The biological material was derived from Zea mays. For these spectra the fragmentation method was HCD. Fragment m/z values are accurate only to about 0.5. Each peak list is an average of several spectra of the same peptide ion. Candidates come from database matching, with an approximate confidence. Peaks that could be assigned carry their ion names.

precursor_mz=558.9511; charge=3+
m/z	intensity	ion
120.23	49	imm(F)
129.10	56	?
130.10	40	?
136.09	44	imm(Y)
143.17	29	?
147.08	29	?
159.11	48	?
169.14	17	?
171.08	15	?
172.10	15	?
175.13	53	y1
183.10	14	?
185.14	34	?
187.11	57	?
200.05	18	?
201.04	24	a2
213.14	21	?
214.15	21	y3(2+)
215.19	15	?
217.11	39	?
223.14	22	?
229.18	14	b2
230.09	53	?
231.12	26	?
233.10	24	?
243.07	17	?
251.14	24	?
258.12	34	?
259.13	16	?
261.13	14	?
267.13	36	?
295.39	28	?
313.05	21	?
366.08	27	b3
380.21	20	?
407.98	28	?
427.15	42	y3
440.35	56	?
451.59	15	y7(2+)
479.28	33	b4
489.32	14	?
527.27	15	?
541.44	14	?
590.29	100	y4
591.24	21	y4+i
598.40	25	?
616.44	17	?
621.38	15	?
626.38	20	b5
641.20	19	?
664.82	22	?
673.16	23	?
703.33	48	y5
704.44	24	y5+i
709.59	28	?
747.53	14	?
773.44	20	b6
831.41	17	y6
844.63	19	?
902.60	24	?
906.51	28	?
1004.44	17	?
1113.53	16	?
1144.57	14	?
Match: VEHLFFAQLYHDR (prob. 99%)
Mods: none
Formula: C79H111N21O20
Monoisotopic mass: 1673.8314 Da
Explained intensity: 32%
Residues the ladder does not order: V1-E2, H11-D12